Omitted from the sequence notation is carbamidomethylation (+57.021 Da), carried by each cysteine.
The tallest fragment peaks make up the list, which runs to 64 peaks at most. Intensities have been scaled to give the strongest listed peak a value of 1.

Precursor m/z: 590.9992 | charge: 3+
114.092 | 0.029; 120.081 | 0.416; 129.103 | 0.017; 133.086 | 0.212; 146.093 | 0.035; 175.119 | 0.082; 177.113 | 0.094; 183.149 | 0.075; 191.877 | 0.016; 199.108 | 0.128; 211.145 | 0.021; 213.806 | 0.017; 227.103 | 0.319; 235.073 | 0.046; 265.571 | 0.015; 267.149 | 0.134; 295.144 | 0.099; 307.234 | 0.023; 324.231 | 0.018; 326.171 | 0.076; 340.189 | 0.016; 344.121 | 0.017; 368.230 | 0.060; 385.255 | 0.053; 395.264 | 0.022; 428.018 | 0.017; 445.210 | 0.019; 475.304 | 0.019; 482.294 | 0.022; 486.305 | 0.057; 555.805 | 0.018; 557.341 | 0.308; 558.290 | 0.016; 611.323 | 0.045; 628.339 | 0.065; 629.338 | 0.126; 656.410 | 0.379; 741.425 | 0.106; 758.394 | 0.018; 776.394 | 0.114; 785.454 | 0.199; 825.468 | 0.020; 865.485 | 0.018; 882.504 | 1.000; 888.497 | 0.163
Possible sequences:
  M[+15.9949]SPILAFLPEVATPLR, probability 0.99
Molecular formula: C82H135N19O22S
Calculated mass: 1769.9750 Da
Precursor error: +0.4 ppm
Explained intensity: 76%
Cleavages seen: 12 of 15
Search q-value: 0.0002
From protein: Pretranslocation protein, alpha subunit, putative (Tb11.02.4100, Q385E6)
Protein's organism: Trypanosoma brucei
Measured neutral mass: 1769.976 Da
Residues the ladder does not order: M1-S2, P3-I4, P14-L15
Explained peaks: {"175.119": "y1 +R", "385.255": "y3 +PL", "486.305": "y4 +T", "557.341": "y5 +A", "656.410": "y6 +V", "785.454": "y7 +E", "882.504": "y8 +P", "235.073": "b2 +M[+15.9949]S", "445.210": "b4 +PI", "558.290": "b5 +L", "629.338": "b6 +A", "776.394": "b7 +F", "368.230": "y3-17", "865.485": "y8-17", "611.323": "b6-18", "758.394": "b7-18", "183.149": "int PI-28", "199.108": "int TP", "211.145": "int PI", "227.103": "int PE", "324.231": "int PIL", "326.171": "int PEV", "340.189": "int LPE", "395.264": "int PILA", "120.081": "immonium F"}

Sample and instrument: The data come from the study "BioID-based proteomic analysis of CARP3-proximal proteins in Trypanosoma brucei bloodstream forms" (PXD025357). The sample was sourced from Trypanosoma brucei. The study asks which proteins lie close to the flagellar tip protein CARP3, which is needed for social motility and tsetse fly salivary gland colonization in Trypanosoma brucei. Experimental condition: material: cells; time: bloodstream form. Digestion was done with trypsin. Recorded on Q Exactive. Processing: isotope clusters collapsed and converted to charge 1; other peaks left as measured.